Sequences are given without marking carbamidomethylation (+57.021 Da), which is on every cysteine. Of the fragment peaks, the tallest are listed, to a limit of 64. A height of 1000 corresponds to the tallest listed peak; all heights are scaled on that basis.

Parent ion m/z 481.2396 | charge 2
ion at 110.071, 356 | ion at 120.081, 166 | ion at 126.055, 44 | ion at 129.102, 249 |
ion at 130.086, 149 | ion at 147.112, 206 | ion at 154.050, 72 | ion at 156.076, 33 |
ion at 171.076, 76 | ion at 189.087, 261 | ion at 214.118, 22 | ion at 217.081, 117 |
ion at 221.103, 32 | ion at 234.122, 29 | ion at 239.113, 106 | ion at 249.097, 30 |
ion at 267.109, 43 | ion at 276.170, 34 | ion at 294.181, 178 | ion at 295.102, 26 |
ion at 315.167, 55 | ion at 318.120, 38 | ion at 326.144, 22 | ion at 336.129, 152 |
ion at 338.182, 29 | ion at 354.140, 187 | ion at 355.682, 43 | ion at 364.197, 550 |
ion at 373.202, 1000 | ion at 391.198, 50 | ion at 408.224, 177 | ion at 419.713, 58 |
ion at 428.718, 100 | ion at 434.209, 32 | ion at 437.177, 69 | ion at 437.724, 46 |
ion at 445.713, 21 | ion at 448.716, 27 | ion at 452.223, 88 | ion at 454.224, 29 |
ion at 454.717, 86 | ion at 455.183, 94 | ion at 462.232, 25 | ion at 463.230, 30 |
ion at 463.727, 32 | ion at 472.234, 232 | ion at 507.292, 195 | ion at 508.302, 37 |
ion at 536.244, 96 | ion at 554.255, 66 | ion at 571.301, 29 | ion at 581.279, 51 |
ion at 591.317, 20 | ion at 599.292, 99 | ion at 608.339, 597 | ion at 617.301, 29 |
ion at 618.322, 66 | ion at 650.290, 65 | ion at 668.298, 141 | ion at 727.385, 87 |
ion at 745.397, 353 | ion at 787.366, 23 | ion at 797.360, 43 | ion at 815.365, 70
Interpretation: SEHTVNFK - high
Modified residues: none
Elemental formula: C42H64N12O14
Calculated mass: 960.4665 Da
Precursor mass error: -1.9 ppm
Precursor neutral mass: 960.465 Da
Explained peaks: 110.071 Imm-H; 120.081 Imm-F; 129.102 y1-H2O; 130.086 y1-NH3; 147.112 y1; 189.087 a2; 214.118 int(VN); 217.081 b2; 221.103 int(HT-H2O); 239.113 int(HT); 249.097 int(EH-H2O); 267.109 int(EH); 276.170 y2-H2O; 294.181 y2; 315.167 int(TVN); 326.144 a3; 336.129 b3-H2O; 338.182 int(HTV); 354.140 b3; 364.197 y6-H2O 2+; 373.202 y6 2+; 391.198 y3-NH3; 408.224 y3; 428.718 y7-H2O 2+; 437.177 b4-H2O; 437.724 y7 2+; 452.223 int(HTVN); 455.183 b4; 462.232 int(TVNF); 472.234 precursor-H2O 2+; 507.292 y4; 536.244 b5-H2O; 554.255 b5; 591.317 y5-NH3; 608.339 y5; 650.290 b6-H2O; 668.298 b6; 727.385 y6-H2O; 745.397 y6; 787.366 a7; 797.360 b7-H2O; 815.365 b7

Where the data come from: Sample: Homo sapiens. Method used for fragmentation: HCD.